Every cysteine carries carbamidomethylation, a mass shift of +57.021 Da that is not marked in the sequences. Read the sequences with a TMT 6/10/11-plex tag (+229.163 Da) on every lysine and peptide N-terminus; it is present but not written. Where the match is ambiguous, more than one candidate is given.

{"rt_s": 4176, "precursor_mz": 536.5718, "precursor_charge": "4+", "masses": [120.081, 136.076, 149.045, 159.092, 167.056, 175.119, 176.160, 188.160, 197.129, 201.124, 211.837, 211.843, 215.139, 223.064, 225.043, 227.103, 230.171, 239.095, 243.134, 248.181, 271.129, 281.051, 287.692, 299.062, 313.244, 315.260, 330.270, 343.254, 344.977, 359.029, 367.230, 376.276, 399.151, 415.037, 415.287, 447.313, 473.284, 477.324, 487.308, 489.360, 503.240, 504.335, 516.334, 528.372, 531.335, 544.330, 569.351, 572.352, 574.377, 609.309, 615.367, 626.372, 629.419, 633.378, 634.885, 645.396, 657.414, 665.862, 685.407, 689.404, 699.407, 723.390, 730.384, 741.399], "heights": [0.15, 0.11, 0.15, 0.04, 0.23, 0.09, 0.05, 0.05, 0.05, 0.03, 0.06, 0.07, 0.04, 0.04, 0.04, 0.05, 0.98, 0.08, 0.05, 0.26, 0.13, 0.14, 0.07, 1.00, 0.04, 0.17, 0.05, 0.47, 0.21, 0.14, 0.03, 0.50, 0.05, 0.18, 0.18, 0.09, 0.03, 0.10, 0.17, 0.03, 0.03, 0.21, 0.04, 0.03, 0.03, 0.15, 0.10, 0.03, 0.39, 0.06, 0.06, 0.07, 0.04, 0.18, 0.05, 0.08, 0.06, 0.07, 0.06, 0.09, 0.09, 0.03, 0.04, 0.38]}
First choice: LPEGDLGKEIEQK
Estimated probability: 0.99
Modified residues: only the fixed ones
Chemical formula: C87[13C]12H166N19[15N]3O29
Theoretical neutral mass: 2142.2505 Da
Precursor error: +3.6 ppm
Explained intensity: 44%
Backbone bonds with an ion: 10 of 12
Neutral mass: 2142.258 Da
Residues whose order the peaks leave open: P2-E3, G7-K8
Fragment ions:
376.276,y1
504.335,y2
633.378,y3
645.396,y7 2+
343.254,b1
569.351,b3
626.372,b4
741.399,b5
634.885,b8 2+
699.407,b9 2+
487.308,y2-NH3
615.367,y3-H2O
723.390,b5-H2O
315.260,a1
399.151,internal PEGD
528.372,internal LGK
544.330,internal GKE
657.414,internal LGKE
230.171,intact tag

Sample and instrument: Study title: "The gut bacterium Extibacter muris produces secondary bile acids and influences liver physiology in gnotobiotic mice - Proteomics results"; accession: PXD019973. Taxonomy: Mus musculus. Recorded for this sample: material: liver. The digestion used trypsin. Run on Q Exactive HF.